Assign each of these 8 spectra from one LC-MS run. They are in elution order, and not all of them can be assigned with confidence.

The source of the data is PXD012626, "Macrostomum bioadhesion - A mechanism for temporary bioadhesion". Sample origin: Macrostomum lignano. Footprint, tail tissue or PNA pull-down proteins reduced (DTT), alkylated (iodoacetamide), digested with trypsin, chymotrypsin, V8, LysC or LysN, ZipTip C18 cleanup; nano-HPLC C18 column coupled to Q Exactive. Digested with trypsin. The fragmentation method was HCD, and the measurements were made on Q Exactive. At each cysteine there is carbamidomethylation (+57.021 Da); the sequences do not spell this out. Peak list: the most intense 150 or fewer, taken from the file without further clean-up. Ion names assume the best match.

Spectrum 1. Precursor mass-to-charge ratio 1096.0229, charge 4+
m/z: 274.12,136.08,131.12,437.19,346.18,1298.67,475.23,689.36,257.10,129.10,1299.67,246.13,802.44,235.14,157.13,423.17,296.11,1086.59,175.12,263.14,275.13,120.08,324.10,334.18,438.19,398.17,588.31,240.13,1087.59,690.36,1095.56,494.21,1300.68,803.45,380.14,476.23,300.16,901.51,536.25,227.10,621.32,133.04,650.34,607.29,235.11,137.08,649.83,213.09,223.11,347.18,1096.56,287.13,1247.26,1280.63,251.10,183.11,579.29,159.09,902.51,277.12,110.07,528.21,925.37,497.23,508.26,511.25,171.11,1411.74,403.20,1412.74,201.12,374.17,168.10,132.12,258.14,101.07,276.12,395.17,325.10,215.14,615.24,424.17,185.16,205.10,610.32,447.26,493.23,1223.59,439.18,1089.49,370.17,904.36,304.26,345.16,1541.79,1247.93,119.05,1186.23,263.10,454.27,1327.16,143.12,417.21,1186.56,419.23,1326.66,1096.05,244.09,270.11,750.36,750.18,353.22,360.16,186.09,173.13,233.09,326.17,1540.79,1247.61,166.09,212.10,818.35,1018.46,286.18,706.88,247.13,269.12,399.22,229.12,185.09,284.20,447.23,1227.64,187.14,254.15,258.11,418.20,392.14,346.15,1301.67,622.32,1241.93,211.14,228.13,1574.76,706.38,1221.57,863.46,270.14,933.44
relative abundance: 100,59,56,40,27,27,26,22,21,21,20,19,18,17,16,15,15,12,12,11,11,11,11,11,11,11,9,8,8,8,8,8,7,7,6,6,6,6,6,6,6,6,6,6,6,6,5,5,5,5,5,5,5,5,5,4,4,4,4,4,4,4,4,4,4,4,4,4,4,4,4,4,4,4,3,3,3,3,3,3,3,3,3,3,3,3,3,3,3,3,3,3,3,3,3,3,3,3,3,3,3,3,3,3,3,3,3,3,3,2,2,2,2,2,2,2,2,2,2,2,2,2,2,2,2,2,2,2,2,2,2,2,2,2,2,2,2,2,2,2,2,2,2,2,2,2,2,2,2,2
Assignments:
  101.07 imm(Q)
  120.08 imm(F)
  133.04 imm(C(cam))
  136.08 imm(Y)
  137.08 imm(Y)+i
  143.12 VA-28 internal
  171.11 VA internal
  173.13 SL-28 internal
  175.12 y(1)
  183.11 SL-18 internal
  185.09 PD-28 internal
  186.09 GQ internal
  187.14 IT-28 internal
  201.12 SL internal
  211.14 LP internal
  213.09 PD internal
  215.14 IT internal
  223.11 SY-28 internal
  228.13 QV internal
  229.12 LD internal
  233.09 SY-18 internal
  235.11 DF-28 internal
  235.14 YV-28 internal
  240.13 EK-18 internal
  244.09 NE internal
  246.13 a(2)
  247.13 a(2)+i
  251.10 SY internal
  258.11 EQ internal
  258.14 EK internal
  263.10 DF internal
  263.14 YV internal
  270.11 PDG internal
  274.12 b(2)
  275.13 b(2)+i
  277.12 FE internal
  284.20 VAL internal
  287.13 y(2)-17
  296.11 CY-28 internal
  300.16 ALD internal
  324.10 CY internal
  325.10 CY internal+i
  326.17 LPD internal
  334.18 YVA internal
  380.14 SYE internal
  392.14 DFE internal
  398.17 PDGQ internal
  399.22 VALD internal
  418.20 y(3)
  423.17 CYV internal
  424.17 CYV internal+i
  437.19 b(3)
  438.19 b(3)+i
  447.23 ALDF internal
  447.26 YVAL internal
  475.23 y(4)
  476.23 y(4)+i
  493.23 SYEL internal
  494.21 CYVA internal
  497.23 PDGQV internal
  508.26 a(4)
  536.25 b(4)
  579.29 a(5)
  588.31 y(5)
  607.29 b(5)
  610.32 PDGQVI internal
  649.83 y(12)^2
  650.34 y(12)^2+i
  689.36 y(6)
  690.36 y(6)+i
  706.38 y(13)^2
  706.88 y(13)^2+i
  802.44 y(7)
  803.45 y(7)+i
  901.51 y(8)
  1086.59 y(10)
  1087.59 y(10)+i
  1221.57 b(10)-18
  1298.67 y(12)
  1299.67 y(12)+i
  1300.68 y(12)+2i
  1411.74 y(13)
  1412.74 y(13)+i
  1540.79 y(14)
  1541.79 y(14)+i
Ranking:
  LCYVALDFEQEMQTAASSSSLEKSYELPDGQVITIGNER picked at isotope +2 (0.85)
Chemical formula: C188H296N48O68S2
Monoisotopic mass: 4378.0621 Da
Share of listed intensity explained: 69%
Cleavages seen: 15 of 38
Order taken from the database: L1-C2, L6-Y25, P28-D29, G30-Q31, N37-E38

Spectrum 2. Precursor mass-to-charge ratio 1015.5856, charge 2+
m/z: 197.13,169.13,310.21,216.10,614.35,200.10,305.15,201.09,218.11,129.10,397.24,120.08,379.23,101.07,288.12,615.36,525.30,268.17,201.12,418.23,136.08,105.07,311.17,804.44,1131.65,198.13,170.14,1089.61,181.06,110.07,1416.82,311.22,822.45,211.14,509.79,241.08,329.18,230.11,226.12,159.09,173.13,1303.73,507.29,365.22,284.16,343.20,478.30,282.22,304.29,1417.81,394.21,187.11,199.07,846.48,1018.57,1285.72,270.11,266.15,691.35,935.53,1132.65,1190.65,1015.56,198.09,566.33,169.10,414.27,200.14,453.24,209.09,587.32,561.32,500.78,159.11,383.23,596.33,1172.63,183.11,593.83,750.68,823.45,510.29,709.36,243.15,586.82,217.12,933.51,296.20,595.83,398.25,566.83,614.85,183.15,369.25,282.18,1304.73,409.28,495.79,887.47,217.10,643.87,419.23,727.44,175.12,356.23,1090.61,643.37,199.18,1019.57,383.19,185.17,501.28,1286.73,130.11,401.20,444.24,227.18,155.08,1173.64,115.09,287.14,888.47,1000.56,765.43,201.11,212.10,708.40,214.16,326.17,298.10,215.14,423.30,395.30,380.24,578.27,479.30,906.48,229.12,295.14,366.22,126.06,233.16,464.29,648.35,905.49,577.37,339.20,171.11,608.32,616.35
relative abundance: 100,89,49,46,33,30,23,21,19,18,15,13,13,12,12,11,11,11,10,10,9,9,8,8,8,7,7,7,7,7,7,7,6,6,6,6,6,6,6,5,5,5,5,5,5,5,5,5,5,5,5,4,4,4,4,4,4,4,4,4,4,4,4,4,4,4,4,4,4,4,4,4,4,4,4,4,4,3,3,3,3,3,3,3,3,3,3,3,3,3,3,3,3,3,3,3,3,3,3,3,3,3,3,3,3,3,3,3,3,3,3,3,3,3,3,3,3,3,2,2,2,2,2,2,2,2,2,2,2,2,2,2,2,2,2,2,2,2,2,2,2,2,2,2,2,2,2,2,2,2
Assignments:
  101.07 imm(Q)
  110.07 imm(H)
  159.11 a(2)
  169.10 b(2)-18
  187.11 b(2)
  200.10 y(2)-18
  201.09 y(2)-17
  201.11 y(2)-18+i
  218.11 y(2)
  266.15 SVP-18 internal
  268.17 b(3)-18
  284.16 SVP internal
  287.14 y(3)-18
  288.12 y(3)-17
  296.20 VPV internal
  305.15 y(3)
  310.21 PVI internal
  311.17 ISQ-18 internal
  311.22 PVI internal+i
  329.18 ISQ internal
  365.22 b(4)-18
  366.22 b(4)-18+i
  383.23 b(4)
  397.24 PVIS internal
  398.25 PVIS internal+i
  401.20 y(4)-17
  409.28 VPVI internal
  418.23 y(4)
  419.23 y(4)+i
  423.30 IIPV internal
  464.29 b(5)-18
  525.30 PVISQ internal
  561.32 PVIGGH internal
  577.37 b(6)-18
  586.82 b(13)-18^2
  587.32 b(13)-18^2+i
  595.83 b(13)^2
  596.33 y(6)-18
  614.35 y(6)
  615.36 y(6)+i
  616.35 y(6)+2i
  643.37 b(14)-18^2
  643.87 b(14)-18^2+i
  727.44 y(7)
  846.48 b(9)
  933.51 b(10)
  1089.61 b(12)
  1090.61 b(12)+i
  1172.63 b(13)-18
  1173.64 b(13)-18+i
  1190.65 b(13)
  1285.72 b(14)-18
  1286.73 b(14)-18+i
  1303.73 b(14)
  1304.73 b(14)+i
  1416.82 b(15)
Ranking:
  VSVPVIGGHSGVTIIPVISQA (0.98)
Chemical formula: C92H156N24O27
Monoisotopic mass: 2029.1572 Da
Precursor error: -0.3 ppm
Share of listed intensity explained: 41%
Cleavages seen: 11 of 20
Order taken from the database: V1-S2, V3-P4, V5-H9, G11-V12, P16-V17, Q20-A21

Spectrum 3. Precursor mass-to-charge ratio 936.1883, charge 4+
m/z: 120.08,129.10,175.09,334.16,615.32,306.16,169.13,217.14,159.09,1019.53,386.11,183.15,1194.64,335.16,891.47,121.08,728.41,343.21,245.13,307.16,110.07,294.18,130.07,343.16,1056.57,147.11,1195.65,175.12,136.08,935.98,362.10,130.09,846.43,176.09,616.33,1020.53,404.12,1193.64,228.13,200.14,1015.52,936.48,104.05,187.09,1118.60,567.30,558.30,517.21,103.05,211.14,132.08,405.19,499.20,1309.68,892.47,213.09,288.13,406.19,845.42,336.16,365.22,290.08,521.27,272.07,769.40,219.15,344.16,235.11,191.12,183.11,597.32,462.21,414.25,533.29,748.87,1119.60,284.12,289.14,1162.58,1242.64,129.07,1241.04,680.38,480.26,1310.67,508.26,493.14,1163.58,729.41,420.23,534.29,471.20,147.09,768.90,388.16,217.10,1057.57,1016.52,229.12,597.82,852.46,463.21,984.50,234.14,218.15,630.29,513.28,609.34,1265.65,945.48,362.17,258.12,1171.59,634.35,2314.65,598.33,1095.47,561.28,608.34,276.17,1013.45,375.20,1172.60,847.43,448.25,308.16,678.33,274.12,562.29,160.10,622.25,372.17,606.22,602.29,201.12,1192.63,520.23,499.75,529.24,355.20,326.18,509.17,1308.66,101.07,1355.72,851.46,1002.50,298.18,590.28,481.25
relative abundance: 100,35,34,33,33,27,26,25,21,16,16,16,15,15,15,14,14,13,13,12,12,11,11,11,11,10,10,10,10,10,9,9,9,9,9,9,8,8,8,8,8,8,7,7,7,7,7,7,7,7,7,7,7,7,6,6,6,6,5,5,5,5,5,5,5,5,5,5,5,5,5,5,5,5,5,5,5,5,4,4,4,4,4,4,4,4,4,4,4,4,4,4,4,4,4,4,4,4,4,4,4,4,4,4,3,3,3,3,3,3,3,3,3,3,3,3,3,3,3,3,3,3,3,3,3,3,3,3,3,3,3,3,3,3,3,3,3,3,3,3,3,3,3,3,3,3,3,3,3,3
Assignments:
  104.05 imm(M)
  110.07 imm(H)
  120.08 imm(F)
  121.08 imm(F)+i
  129.10 y(1)-18
  130.09 y(1)-17
  136.08 imm(Y)
  147.11 y(1)
  159.09 imm(W)
  160.10 imm(W)+i
  211.14 b(2)-17
  276.17 y(2)-18
  284.12 PDA internal
  294.18 y(2)
  298.18 PIS internal
  355.20 PISG internal
  448.25 b(4)
  480.26 y(3)
  499.75 b(10)-17^2
  508.26 b(10)^2
  562.29 b(5)
  567.30 y(4)
  678.33 PISGWH internal
  845.42 b(8)
  1013.45 y(8)
  1015.52 b(10)
  1016.52 b(10)+i
  1162.58 b(11)
  1163.58 b(11)+i
Ranking:
  KVGYNPDAVAFVPISGWHGDNMIEESNNMSWFK picked at isotope +2 (0.80)
  KVGYNPDAVAFVPISGWHGDN(deam)MIEESNNMSWFK picked at isotope +1 (0.05)
Either deamidation, or the instrument picked a heavier isotope.

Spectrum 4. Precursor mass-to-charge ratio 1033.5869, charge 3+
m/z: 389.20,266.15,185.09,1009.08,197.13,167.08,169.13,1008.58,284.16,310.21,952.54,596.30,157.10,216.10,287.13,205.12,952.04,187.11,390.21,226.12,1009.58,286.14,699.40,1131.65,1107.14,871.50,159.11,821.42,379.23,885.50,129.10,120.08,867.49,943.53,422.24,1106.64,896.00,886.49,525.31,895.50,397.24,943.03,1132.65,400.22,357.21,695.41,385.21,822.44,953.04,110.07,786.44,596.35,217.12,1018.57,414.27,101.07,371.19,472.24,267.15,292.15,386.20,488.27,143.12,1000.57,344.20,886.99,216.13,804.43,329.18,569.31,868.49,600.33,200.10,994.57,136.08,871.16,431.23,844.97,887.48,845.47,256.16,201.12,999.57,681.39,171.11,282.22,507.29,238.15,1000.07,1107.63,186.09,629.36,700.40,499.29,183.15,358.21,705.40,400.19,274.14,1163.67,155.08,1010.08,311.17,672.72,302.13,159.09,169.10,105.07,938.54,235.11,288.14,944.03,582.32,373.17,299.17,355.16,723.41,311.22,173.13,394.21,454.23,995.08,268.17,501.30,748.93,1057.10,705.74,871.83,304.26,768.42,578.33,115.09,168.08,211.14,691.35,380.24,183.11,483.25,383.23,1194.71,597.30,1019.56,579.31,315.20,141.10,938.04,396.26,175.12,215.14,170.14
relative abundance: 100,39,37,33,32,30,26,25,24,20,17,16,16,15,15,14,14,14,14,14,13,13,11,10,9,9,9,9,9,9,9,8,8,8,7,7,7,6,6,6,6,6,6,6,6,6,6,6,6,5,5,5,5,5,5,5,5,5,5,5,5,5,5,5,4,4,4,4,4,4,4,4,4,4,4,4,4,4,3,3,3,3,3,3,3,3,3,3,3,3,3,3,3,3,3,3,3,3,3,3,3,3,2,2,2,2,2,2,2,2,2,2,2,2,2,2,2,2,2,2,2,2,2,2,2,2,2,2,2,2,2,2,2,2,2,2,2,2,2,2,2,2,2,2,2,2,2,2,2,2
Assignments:
  101.07 imm(Q)
  110.07 imm(H)
  143.12 a(2)
  171.11 b(2)
  187.11 y(2)-18
  205.12 y(2)
  266.15 SVP-18 internal
  267.15 SVP-18 internal+i
  268.17 AVP internal
  274.14 y(3)-18
  284.16 SVP internal
  286.14 b(3)
  287.13 SQA internal
  288.14 SQA internal+i
  292.15 y(3)
  299.17 QAV internal
  302.13 DVS internal
  310.21 PVI internal
  311.17 ISQ-18 internal
  311.22 PVI internal+i
  315.20 VSK internal
  329.18 ISQ internal
  357.21 a(4)
  371.19 y(4)-18
  383.23 VSVP internal
  385.21 b(4)
  386.20 SQAV internal
  389.20 y(4)
  390.21 y(4)+i
  397.24 PVIS internal
  400.22 ISQA internal
  414.27 VSKV internal
  454.23 b(5)-18
  472.24 b(5)
  488.27 y(5)
  525.31 PVISQ internal
  582.32 b(6)-18
  600.33 b(6)
  681.39 b(7)-18
  699.40 b(7)
  700.40 b(7)+i
  723.41 b(15)^2
  768.42 b(8)-18
  786.44 b(8)
  844.97 b(18)^2
  845.47 b(18)^2+i
  867.49 b(9)-18
  868.49 b(9)-18+i
  885.50 b(9)
  886.49 b(19)-18^2
  886.99 b(19)-18^2+i
  887.48 y(9)
  895.50 b(19)^2
  896.00 b(19)^2+i
  938.54 y(29)^3
  943.03 b(20)-18^2
  943.53 b(20)-17^2
  944.03 b(20)-17^2+i
  952.04 b(20)^2
  952.54 b(20)^2+i
  953.04 b(20)^2+2i
  999.57 b(21)-18^2
  1000.07 b(21)-18^2+i
  1000.57 y(21)-18^2
  1008.58 b(21)^2
  1009.08 b(21)^2+i
  1009.58 b(21)^2+2i
  1057.10 b(22)^2
  1106.64 b(23)^2
  1107.14 b(23)^2+i
  1107.63 b(23)^2+2i
  1194.71 b(12)
Ranking:
  GLDVSKVSVPVIGGHSGVTIIPVISQAVPSVS (0.99)
Chemical formula: C139H236N36O43
Monoisotopic mass: 3097.7387 Da
Precursor error: +0.1 ppm
Share of listed intensity explained: 59%
Cleavages seen: 20 of 31
Order taken from the database: G1-L2, P10-I12, G13-H15, S16-V18, I24-A27, V31-S32

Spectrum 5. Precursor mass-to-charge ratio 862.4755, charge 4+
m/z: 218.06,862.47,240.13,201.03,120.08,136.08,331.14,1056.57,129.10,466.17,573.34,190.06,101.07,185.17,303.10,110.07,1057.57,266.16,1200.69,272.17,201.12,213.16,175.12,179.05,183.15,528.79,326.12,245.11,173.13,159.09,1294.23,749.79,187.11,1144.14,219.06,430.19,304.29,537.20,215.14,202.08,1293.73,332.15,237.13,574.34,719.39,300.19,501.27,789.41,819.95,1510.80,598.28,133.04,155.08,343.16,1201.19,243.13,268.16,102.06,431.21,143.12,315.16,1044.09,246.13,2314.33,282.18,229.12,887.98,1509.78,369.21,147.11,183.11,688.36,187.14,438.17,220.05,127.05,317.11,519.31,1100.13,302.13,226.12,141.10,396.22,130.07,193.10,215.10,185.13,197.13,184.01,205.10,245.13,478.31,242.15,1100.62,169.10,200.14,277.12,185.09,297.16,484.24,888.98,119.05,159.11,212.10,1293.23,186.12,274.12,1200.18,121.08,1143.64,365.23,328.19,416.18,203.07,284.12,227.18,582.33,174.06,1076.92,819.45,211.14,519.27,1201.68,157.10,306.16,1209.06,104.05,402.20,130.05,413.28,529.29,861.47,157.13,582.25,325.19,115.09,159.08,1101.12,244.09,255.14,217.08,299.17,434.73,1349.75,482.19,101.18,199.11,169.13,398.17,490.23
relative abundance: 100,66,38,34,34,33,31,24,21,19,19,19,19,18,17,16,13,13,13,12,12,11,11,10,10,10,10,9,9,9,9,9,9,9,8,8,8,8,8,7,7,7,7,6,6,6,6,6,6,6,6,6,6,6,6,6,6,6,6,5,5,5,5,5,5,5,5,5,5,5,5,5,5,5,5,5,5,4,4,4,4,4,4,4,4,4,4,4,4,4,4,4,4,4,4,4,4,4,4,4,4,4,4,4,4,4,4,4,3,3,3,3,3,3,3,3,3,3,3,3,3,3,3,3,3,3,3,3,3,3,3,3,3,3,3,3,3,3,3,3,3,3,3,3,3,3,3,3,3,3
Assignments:
  102.06 imm(E)
  110.07 imm(H)
  133.04 imm(C(cam))
  175.12 y(1)
  186.12 y(3)^2
  190.06 a(2)
  212.10 GPG internal
  218.06 b(2)
  219.06 b(2)+i
  255.14 y(2)-17
  268.16 IPG internal
  272.17 y(2)
  282.18 LSV-18 internal
  284.12 PGE internal
  297.16 SNL-18 internal
  300.19 LSV internal
  302.13 VDS internal
  315.16 SNL internal
  317.11 DSN internal
  328.19 IVD internal
  331.14 b(3)
  332.15 b(3)+i
  365.23 VHK internal
  369.21 PGLT internal
  402.20 SNLS internal
  413.28 LSVL internal
  416.18 VDSN internal
  430.19 DSNL internal
  478.31 IVHK internal
  484.24 PGLTD internal
  528.79 y(10)^2
  573.34 y(5)
  574.34 y(5)+i
  688.36 y(6)
  789.41 y(7)
  819.45 y(16)^2
  819.95 y(16)^2+i
  887.98 y(17)^2
  1056.57 y(10)
  1057.57 y(10)+i
  1100.13 y(21)^2
  1100.62 y(21)^2+i
  1101.12 y(21)^2+2i
  1143.64 y(22)^2
  1144.14 y(22)^2+i
  1200.18 y(23)^2
  1200.69 y(23)^2+i
  1201.19 y(23)^2+2i
  1293.23 y(25)^2
  1293.73 y(25)^2+i
  1294.23 y(25)^2+2i
  1509.78 y(15)
Ranking:
  GCIVDSNLSVLSLVIVHKGPGEIPGLTDTTVPR picked at isotope +3 (0.90)
Chemical formula: C151H255N41O48S
Monoisotopic mass: 3442.8494 Da
Share of listed intensity explained: 39%
Cleavages seen: 16 of 32
Order taken from the database: G1-C2, V4-L8, S9-V10, L13-V16, G19-I23, P24-L26

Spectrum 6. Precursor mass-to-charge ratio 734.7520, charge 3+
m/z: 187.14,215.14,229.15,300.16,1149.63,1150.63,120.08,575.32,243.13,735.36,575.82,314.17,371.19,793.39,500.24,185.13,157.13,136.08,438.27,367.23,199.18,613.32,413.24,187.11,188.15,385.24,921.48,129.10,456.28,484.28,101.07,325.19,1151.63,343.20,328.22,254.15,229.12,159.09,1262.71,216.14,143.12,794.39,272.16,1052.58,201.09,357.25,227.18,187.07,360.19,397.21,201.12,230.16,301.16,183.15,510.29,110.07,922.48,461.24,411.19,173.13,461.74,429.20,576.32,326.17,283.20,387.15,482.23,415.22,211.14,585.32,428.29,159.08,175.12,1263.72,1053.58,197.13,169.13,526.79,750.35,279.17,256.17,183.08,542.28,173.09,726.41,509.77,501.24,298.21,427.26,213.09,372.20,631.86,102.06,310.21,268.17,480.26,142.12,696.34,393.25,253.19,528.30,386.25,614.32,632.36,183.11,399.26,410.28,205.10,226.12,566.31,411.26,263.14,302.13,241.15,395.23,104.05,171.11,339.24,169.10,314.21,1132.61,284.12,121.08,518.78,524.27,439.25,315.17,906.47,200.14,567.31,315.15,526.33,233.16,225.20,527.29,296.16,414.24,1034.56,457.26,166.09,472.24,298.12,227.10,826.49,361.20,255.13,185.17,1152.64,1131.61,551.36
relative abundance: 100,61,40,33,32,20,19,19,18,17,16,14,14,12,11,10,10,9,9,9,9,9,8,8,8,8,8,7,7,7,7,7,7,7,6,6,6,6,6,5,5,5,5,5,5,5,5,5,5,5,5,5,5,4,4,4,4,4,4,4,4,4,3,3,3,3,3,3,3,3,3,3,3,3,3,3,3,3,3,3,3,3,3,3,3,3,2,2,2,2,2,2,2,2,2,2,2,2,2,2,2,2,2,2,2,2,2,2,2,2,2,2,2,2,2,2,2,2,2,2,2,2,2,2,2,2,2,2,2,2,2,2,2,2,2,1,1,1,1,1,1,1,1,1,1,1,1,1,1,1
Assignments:
  102.06 imm(E)
  187.14 a(2)
  188.15 a(2)+i
  197.13 b(2)-18
  211.14 y(2)-18
  215.14 b(2)
  216.14 b(2)+i
  229.15 y(2)
  230.16 y(2)+i
  296.16 IEA-18 internal
  298.21 AII internal
  300.16 ALD internal
  301.16 ALD internal+i
  310.21 b(3)-18
  314.17 IEA internal
  315.17 IEA internal+i
  328.22 b(3)
  339.24 y(3)-18
  357.25 y(3)
  371.19 ALDA internal
  372.20 ALDA internal+i
  413.24 LDAI internal
  414.24 LDAI internal+i
  427.26 LIEA internal
  429.20 EALD internal
  439.25 b(4)-18
  457.26 b(4)
  480.26 PPER internal
  510.29 b(5)-18
  526.79 y(9)^2
  527.29 y(9)^2+i
  528.30 b(5)
  566.31 y(10)-18^2
  575.32 y(10)^2
  575.82 y(10)^2+i
  576.32 y(10)^2+2i
  631.86 y(11)^2
  632.36 y(11)^2+i
  826.49 y(7)
  1034.56 y(9)-18
  1052.58 y(9)
  1053.58 y(9)+i
  1131.61 y(10)-18
  1132.61 y(10)-18+i
  1149.63 y(10)
  1150.63 y(10)+i
  1151.63 y(10)+2i
  1152.64 y(10)+3i
  1262.71 y(11)
  1263.72 y(11)+i
Ranking:
  TLIEALDAIIPPERPTDKPL (0.90)
Chemical formula: C100H168N24O31
Monoisotopic mass: 2201.2307 Da
Precursor error: +1.6 ppm
Share of listed intensity explained: 53%
Cleavages seen: 10 of 19
Order taken from the database: T1-L2, L6-I9, P12-E13, R14-D17, P19-L20

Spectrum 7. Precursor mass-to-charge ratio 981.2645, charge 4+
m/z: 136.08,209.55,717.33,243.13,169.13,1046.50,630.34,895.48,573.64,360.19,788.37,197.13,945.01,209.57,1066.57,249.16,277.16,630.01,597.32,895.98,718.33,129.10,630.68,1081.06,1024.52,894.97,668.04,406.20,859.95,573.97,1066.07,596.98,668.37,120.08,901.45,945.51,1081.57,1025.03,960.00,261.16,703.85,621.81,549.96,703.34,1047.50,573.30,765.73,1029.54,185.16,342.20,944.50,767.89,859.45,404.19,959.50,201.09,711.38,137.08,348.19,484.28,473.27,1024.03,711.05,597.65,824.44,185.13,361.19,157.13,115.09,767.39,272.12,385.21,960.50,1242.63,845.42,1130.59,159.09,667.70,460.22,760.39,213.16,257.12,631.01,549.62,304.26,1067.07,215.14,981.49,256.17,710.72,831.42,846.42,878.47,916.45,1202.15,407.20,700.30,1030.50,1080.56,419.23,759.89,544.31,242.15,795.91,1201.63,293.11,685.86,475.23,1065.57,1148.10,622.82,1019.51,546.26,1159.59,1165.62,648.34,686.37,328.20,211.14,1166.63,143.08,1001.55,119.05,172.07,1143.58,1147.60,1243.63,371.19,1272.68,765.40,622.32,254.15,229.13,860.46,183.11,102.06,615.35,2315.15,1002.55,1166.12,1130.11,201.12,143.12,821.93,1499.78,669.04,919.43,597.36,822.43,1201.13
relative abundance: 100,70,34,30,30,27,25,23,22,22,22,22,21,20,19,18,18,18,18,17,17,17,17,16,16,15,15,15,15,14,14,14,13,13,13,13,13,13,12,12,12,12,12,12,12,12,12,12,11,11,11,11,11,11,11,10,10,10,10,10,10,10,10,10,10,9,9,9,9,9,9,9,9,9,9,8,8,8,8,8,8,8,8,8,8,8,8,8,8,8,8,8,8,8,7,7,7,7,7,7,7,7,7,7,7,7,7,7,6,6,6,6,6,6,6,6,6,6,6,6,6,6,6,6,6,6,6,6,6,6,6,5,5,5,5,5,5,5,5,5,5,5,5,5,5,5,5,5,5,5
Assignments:
  102.06 imm(E)
  129.10 y(1)-18
  136.08 imm(Y)
  137.08 imm(Y)+i
  172.07 b(2)
  242.15 AAV internal
  256.17 LAA internal
  257.12 NAA internal
  261.16 y(2)
  272.12 AAE internal
  342.20 VLE internal
  348.19 YLA internal
  360.19 PVY internal
  361.19 PVY internal+i
  371.19 AAEV internal
  385.21 LAAE internal
  406.20 LEY internal
  407.20 LEY internal+i
  419.23 YLAA internal
  473.27 PVYL internal
  544.31 PVYLA internal
  615.35 PVYLAA internal
  621.81 b(13)^2
  622.32 b(13)^2+i
  622.82 b(13)^2+2i
  703.34 b(14)^2
  703.85 b(14)^2+i
  759.89 b(15)^2
  760.39 b(15)^2+i
  821.93 b(17)-18^2
  822.43 b(17)-18^2+i
  845.42 y(8)
  846.42 y(8)+i
  916.45 y(9)
  959.50 y(18)^2
  960.00 y(18)^2+i
  960.50 y(18)^2+2i
  1024.03 y(19)^2
  1024.52 y(19)^2+i
  1025.03 y(19)^2+2i
  1029.54 y(10)
  1046.50 b(11)
  1047.50 b(11)+i
  1080.56 y(20)^2
  1081.06 y(20)^2+i
  1081.57 y(20)^2+2i
  1130.11 y(21)^2
  1130.59 b(22)-18^2
  1165.62 y(22)^2
  1166.12 y(22)^2+i
  1166.63 y(22)^2+2i
  1201.13 y(23)^2
  1201.63 y(23)^2+i
  1242.63 b(13)
  1243.63 b(13)+i
  1499.78 y(14)
Ranking:
  GNYAERVGAGAPVYLAAVLEYLAAEVLELAGNAARDNK picked at isotope +3 (0.90)
Chemical formula: C174H276N48O55
Monoisotopic mass: 3918.0276 Da
Share of listed intensity explained: 36%
Cleavages seen: 15 of 37
Order taken from the database: G1-N2, Y3-A11, P12-V13, Y21-A24, E25-E28, G31-D36, N37-K38

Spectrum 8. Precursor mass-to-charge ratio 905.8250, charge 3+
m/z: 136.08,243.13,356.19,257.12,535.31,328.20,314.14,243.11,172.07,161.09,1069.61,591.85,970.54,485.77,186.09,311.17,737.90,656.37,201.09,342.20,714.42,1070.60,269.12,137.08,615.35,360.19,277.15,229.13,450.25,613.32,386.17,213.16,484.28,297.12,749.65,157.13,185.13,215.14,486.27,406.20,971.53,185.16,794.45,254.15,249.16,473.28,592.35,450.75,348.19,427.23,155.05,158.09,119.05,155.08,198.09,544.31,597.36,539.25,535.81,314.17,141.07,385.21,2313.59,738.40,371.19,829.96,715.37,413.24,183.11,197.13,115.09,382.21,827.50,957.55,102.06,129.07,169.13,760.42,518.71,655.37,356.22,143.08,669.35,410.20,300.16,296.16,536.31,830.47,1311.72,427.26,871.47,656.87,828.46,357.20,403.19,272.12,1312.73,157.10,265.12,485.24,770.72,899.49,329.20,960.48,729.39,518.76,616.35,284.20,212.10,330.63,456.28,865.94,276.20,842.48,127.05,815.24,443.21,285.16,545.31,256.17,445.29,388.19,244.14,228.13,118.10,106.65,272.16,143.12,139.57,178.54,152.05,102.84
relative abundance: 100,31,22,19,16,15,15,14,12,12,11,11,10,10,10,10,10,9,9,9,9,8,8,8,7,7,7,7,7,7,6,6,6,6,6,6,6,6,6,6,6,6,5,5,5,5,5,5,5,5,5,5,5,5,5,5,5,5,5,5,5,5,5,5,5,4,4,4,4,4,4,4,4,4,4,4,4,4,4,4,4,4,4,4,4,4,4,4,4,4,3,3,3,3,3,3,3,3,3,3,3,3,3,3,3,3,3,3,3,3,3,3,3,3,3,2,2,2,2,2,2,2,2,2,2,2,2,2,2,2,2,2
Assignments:
  102.06 imm(E)
  136.08 imm(Y)
  137.08 imm(Y)+i
  143.08 y(2)-18
  157.10 b(2)
  161.09 y(2)
  186.09 GAG internal
  228.13 b(3)
  243.11 AGN internal
  256.17 LAA internal
  257.12 y(3)-18
  272.12 AAE internal
  284.20 AVL internal
  285.16 b(4)
  300.16 AEV internal
  314.14 y(4)-18
  328.20 a(5)
  329.20 a(5)+i
  342.20 VLE internal
  348.19 YLA internal
  356.19 b(5)
  356.22 LEL internal
  357.20 b(5)+i
  360.19 PVY internal
  371.19 AAEV internal
  385.21 LAAE internal
  386.17 y(5)-17
  388.19 LEY-18 internal
  403.19 y(5)
  406.20 LEY internal
  413.24 AVLE internal
  427.26 LELA internal
  473.28 PVYL internal
  544.31 PVYLA internal
  545.31 PVYLA internal+i
  615.35 PVYLAA internal
  616.35 PVYLAA internal+i
  715.37 b(8)
  828.46 b(9)
  899.49 b(10)
  970.54 b(11)
  1069.61 b(12)
  1311.72 b(14)
  1312.73 b(14)+i
Ranking:
  VGAGAPVYLAAVLEYLAAEVLELAGNAA (0.90)
Chemical formula: C125H199N29O38
Monoisotopic mass: 2714.4531 Da
Precursor error: +0.0 ppm
Share of listed intensity explained: 45%
Cleavages seen: 12 of 27
Order taken from the database: V1-G2, P6-Y8, L13-E14, Y15-L23, A24-N26